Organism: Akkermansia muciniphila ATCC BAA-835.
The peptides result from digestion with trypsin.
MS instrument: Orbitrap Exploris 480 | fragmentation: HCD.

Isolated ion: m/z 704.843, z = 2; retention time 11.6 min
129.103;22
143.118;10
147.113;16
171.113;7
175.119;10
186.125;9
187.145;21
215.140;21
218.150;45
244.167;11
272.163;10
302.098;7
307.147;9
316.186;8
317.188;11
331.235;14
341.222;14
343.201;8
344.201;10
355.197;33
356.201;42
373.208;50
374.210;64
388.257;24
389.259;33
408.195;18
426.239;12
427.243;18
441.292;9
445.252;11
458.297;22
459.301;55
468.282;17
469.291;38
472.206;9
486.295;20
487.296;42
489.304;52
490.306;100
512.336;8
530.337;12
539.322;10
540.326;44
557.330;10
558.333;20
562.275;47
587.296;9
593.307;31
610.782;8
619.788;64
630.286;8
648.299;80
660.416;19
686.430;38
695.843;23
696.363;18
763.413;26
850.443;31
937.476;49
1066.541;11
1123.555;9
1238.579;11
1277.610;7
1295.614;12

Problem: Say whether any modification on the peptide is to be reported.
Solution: Yes, it is modified: deamidation on N3.

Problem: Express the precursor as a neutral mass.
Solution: It is 1407.671 Da, since (m/z − 1.00728) × 2 gives that value.

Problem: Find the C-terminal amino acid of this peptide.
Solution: Lysine, K.

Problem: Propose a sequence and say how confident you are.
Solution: {"LGN(deam)GESSGLGKTCGK": "very strong, 99%"}

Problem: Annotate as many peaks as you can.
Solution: 129.103: y1-H2O | 143.118: a2 | 147.113: y1 | 171.113: b2 | 186.125: y2-H2O | 302.098: int(N(deam)GE) | 307.147: y3 | 373.208: y8-H2O^2 | 408.195: y4 | 472.206: b5 | 562.275: y12^2 | 593.307: y6 | 610.782: y13-H2O^2 | 619.788: y13^2 | 648.299: y14^2 | 695.843: precursor-H2O^2 | 763.413: y8 | 850.443: y9 | 937.476: y10 | 1066.541: y11 | 1123.555: y12 | 1238.579: y13 | 1295.614: y14

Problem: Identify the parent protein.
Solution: Large ribosomal subunit protein uL15 (rplO, B2UQM8), residues 20 to 34.

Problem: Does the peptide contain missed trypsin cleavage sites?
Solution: Total missed: 1 (after K11).

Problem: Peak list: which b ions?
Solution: b2 and b5.